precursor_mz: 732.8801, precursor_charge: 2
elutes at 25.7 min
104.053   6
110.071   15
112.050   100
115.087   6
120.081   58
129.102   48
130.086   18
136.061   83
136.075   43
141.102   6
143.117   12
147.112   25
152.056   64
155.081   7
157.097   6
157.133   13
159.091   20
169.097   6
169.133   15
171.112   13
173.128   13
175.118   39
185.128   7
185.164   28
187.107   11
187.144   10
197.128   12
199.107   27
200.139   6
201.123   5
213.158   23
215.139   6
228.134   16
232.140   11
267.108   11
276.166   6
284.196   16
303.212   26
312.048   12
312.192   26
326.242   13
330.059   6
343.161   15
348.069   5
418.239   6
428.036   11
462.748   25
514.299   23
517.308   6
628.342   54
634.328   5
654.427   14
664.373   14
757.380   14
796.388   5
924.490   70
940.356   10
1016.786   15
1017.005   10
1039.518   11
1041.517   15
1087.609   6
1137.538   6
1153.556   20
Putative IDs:
#1 [Formyl]-VALNDPYFVDRK: highly likely, 85%
Elemental formula: C67H101N17O20 | Theoretical neutral mass: 1463.7409 Da | Error: +3.3 ppm | Backbone bonds with an ion: 9 of 11 | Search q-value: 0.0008 | Precursor neutral mass: 1463.746 Da | Order not fixed by the main ion series: V1-A2, P6-Y7
Matched peaks:
- 120.081: imm. F
- 129.102: y1-H2O
- 130.086: y1-NH3
- 136.075: imm. Y
- 147.112: y1
- 171.112: a2
- 199.107: b2
- 284.196: a3
- 303.212: y2
- 312.192: b3
- 343.161: internal LND
- 418.239: y3
- 462.748: y7^2
- 517.308: y4
- 664.373: y5
- 924.490: y7
- 1039.518: y8
- 1153.556: y9

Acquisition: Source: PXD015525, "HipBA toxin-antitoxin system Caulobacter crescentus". The sample comes from Caulobacter vibrioides NA1000. Sample conditions: strain: NA1000; material: cells; genotype: wild type; time: exponential phase; medium: PYE; extract: SCX fraction, IMAC phosphopeptide enrichment. The digest was prepared with trypsin. Instrument used: Q Exactive. Fragmentation used: HCD.